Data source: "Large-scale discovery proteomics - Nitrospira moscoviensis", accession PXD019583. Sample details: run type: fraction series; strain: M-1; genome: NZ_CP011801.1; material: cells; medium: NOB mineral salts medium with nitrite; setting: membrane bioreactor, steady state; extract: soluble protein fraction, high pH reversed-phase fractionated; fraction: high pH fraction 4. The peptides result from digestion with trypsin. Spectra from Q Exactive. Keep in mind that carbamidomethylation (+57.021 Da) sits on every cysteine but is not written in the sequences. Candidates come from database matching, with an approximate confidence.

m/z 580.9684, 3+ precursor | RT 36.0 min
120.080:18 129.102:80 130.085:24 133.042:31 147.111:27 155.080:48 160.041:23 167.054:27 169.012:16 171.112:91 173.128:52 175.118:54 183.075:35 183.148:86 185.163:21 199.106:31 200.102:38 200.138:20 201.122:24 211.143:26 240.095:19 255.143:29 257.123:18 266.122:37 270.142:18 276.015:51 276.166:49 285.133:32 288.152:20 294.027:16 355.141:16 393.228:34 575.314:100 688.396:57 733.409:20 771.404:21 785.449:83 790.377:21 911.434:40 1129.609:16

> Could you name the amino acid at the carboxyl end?
The residue is arginine (R).

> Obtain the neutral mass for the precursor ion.
The m/z less the proton mass (1.00728), all multiplied by 3, is 1739.883 Da.

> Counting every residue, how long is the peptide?
It contains 16 residues.

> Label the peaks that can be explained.
y1 +R	175.118
y2 +T	276.166
y5 +GLE	575.314
y6 +L	688.396
y7 +P	785.449
y7²⁺	393.228
y10 +TDK	1129.609
y14²⁺	771.404
b2 +AQ	200.102
b3 +G	257.123
b2-NH3	183.075
b3-NH3	240.095
internal-GAH	266.122
imm. F	120.080

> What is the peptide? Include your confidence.
AQGAHFTDKPLGLETR 99%

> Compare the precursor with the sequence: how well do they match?
Since the calculated m/z is 580.9724, the error works out to -6.9 ppm.